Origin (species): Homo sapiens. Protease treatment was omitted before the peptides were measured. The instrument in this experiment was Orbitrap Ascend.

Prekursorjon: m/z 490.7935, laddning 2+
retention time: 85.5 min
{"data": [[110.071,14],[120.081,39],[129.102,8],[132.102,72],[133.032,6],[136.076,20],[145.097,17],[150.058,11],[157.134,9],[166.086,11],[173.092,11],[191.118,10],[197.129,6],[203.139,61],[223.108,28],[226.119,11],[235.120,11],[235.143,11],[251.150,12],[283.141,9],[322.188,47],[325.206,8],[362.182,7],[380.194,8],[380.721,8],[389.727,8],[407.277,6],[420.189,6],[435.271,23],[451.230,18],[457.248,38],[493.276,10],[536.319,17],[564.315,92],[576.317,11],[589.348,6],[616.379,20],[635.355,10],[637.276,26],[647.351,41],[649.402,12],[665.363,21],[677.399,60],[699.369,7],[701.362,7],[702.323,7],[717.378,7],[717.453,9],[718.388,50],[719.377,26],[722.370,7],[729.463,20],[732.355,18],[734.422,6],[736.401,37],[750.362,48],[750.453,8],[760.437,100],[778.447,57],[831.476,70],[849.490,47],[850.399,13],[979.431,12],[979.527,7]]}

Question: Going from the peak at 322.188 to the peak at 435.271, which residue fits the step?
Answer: Spacing 113.083 -> leucine or isoleucine (L/I), residue mass 113.084.

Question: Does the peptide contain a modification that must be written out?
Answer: No, none.

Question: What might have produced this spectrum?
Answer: IAHLEITAL - 0.99

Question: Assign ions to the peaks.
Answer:
* 110.071 = imm H
* 132.102 = y1
* 145.097 = internal-TA-CO
* 157.134 = a2
* 173.092 = internal-TA
* 203.139 = y2
* 251.150 = internal-HL
* 322.188 = b3
* 362.182 = internal-HLE-H2O
* 380.194 = internal-HLE
* 380.721 = b7-H2O++
* 389.727 = b7++
* 407.277 = a4
* 435.271 = b4
* 451.230 = internal-AHLE
* 493.276 = internal-HLEI
* 536.319 = a5
* 564.315 = b5
* 649.402 = a6
* 677.399 = b6
* 750.453 = a7
* 760.437 = b7-H2O
* 778.447 = b7
* 831.476 = b8-H2O
* 849.490 = b8